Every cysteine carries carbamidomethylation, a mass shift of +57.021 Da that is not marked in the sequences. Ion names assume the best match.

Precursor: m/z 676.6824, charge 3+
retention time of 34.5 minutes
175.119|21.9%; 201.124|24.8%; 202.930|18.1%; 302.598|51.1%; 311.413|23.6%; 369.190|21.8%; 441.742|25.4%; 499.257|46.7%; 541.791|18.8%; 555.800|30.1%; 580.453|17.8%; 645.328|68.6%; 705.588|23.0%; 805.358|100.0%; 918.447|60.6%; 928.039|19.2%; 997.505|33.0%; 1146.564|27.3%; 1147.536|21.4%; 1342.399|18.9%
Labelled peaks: 175.119 y1 | 645.328 y6 | 805.358 y7 | 918.447 y8 | 1146.564 y10 | 369.190 b3 | 441.742 b8++ | 997.505 b9 | 499.257 b9++ | 555.800 b10++
Rank 1: RPDKSNAIDLLCSGQTPR (90%)
Mods: only the fixed ones; Precursor error: +1.7 ppm; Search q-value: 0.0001; Protein: MGS-like domain-containing protein (ASPBRDRAFT_44222, A0A1L9UI06); Organism: Aspergillus brasiliensis; Precursor neutral mass: 2027.025 Da; Order taken from the database: R1-D3, K4-I8, S13-P17

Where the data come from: The sample was prepared from Aspergillus brasiliensis CBS 101740. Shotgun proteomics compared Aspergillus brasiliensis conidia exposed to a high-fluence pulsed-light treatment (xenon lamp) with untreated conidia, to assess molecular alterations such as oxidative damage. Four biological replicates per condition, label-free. Conditions of this sample: strain: CBS 101740; material: conidia; treatment: untreated control; dose: 0 J/cm2. The peptides result from digestion with trypsin. Instrument for these spectra: Q Exactive HF.